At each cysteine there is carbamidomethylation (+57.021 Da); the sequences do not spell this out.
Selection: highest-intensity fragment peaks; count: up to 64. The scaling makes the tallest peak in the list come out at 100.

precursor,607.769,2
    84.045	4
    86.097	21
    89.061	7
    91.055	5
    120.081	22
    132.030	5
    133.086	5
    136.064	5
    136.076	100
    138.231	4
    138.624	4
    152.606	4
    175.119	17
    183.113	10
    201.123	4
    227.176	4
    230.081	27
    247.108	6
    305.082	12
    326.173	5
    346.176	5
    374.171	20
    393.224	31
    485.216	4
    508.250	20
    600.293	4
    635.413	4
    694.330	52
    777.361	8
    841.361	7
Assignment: [Gln->pyro-Glu]-QVYM[Oxidation]WDFAR
Posterior probability: 99%
Next best: nothing close
Mods: cyclisation to pyroglutamate on the N-terminus and oxidation on M4; Monoisotopic mass: 1213.5226 Da; Bond coverage: 5 of 8; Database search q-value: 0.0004; Source protein: glutamate--tRNA ligase (SMACR_05130, A0A8S8ZMM9); Protein's organism: Sordaria macrospora; Neutral mass: 1213.523 Da
Fragment ions:
    84.045	4 a1
    86.097	21 ?
    89.061	7 ?
    91.055	5 ?
    120.081	22 imm(F)
    132.030	5 ?
    133.086	5 ?
    136.064	5 ?
    136.076	100 imm(Y)
    138.231	4 ?
    138.624	4 ?
    152.606	4 ?
    175.119	17 y1
    183.113	10 a2
    201.123	4 ?
    227.176	4 ?
    230.081	27 ?
    247.108	6 ?
    305.082	12 ?
    326.173	5 ?
    346.176	5 a3
    374.171	20 b3
    393.224	31 y3
    485.216	4 ?
    508.250	20 y4
    600.293	4 ?
    635.413	4 ?
    694.330	52 y5
    777.361	8 y6-64
    841.361	7 y6

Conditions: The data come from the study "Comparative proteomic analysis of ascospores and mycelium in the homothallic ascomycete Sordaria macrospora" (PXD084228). This sample is of Sordaria macrospora origin. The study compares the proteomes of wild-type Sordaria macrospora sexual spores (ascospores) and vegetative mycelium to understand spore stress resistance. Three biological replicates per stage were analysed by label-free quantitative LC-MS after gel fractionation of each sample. Sample conditions: genotype: wild type; medium: SWG medium. The proteins underwent trypsin digestion. These are HCD spectra acquired on Q Exactive HF.